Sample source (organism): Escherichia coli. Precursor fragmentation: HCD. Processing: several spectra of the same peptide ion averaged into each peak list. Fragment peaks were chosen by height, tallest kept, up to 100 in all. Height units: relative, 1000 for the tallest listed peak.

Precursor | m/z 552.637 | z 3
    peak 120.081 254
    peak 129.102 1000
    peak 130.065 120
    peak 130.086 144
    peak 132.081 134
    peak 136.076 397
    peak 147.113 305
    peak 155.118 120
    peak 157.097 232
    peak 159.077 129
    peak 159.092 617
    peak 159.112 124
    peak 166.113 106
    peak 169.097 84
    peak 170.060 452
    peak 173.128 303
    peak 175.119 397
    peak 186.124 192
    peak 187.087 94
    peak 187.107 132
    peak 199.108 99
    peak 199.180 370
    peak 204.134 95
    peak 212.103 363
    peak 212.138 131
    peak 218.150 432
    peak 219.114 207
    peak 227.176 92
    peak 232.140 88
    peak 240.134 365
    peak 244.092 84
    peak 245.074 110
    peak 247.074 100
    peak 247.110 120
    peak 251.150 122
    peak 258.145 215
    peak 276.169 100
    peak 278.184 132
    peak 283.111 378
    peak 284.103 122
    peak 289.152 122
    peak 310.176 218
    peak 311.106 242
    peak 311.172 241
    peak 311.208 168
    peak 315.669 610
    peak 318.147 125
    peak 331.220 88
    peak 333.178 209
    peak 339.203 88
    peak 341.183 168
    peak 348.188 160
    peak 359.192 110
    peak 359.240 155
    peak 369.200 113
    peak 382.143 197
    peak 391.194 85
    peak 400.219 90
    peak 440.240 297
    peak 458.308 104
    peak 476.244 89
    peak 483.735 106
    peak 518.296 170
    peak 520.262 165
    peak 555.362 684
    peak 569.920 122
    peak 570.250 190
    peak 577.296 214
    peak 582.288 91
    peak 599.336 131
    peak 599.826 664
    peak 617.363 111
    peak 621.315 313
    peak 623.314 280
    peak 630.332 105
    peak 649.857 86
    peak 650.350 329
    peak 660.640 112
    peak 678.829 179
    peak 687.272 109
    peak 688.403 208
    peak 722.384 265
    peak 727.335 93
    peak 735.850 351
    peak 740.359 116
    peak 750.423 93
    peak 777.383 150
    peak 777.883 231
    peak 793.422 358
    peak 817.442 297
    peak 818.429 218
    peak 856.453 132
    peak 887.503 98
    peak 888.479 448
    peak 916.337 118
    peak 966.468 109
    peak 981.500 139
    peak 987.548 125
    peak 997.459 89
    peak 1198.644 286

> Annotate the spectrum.
a_2 = 129.102, y_11²⁺ = 599.826, y_8 = 888.479, y_2 = 218.150, b_3-H2O = 240.134, y_12²⁺ = 650.350, y_1 = 147.113, y_7 = 817.442, y_11 = 1198.644, internal PNV = 311.172, b_2 = 157.097, b_3 = 258.145, y_6 = 688.403, y_4 = 518.296, y_1-NH3 = 130.086, y_9 = 987.548, y_5 = 617.363, internal GTVT = 359.192, internal PNVAEA = 582.288, y_7-H2O²⁺ = 400.219, b_4-H2O = 339.203

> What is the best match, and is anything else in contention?
VGTVTPNVAEAVK(+58.01)NAK [99%]

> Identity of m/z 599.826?
Ion y_11²⁺ is the peak at m/z 599.826: the last 11 residues (PNVAEAVKNAK), charge 2+.